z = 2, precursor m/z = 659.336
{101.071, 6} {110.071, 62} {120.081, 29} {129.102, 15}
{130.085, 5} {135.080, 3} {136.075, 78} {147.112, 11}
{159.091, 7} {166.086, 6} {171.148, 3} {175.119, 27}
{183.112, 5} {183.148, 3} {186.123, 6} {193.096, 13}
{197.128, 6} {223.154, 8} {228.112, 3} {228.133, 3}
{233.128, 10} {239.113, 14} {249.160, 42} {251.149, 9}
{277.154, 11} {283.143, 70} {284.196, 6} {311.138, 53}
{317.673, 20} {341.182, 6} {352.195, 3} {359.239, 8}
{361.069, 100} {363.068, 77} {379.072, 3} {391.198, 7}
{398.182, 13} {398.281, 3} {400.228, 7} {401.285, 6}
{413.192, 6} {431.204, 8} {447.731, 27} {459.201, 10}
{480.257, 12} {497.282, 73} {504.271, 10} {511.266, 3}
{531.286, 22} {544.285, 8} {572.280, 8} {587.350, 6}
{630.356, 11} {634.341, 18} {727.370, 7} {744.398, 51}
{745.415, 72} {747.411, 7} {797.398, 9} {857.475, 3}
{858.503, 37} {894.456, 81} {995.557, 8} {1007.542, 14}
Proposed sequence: YFLPYHPPQR (confidence 90%)
PTMs: none | Formula: C65H88N16O14 | Calculated mass: 1316.6666 Da | Matched intensity: 48% | Bond coverage: 7 of 9
Interpreted peaks: 101.071 (imm. Q), 110.071 (imm. H), 120.081 (imm. F), 136.075 (imm. Y), 175.119 (y1), 283.143 (a2), 311.138 (b2), 317.673 (y5²⁺), 398.182 (internal-PYH), 400.228 (y3), 447.731 (y7²⁺), 480.257 (y4-NH3), 497.282 (y4), 504.271 (y8²⁺), 511.266 (internal-LPYH), 572.280 (b9²⁺), 634.341 (y5), 797.398 (y6), 894.456 (y7), 1007.542 (y8)
Probable co-eluting peptide: GYTHLSAGELLR (2+, m/z 658.85): 401.285 (y3), 459.201 (b4), 587.350 (y5), 745.415 (y7), 858.503 (y8), 995.557 (y9)

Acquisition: Sample organism: Homo sapiens. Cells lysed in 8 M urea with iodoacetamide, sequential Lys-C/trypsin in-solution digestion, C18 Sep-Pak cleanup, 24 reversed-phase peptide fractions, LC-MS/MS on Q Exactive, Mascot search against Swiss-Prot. Experimental condition: run type: fraction series; strain: HCCLM3; material: cells; health: hepatocellular carcinoma; method: Q Exactive, data-dependent LC-MS/MS. Ion dissociation was performed by HCD.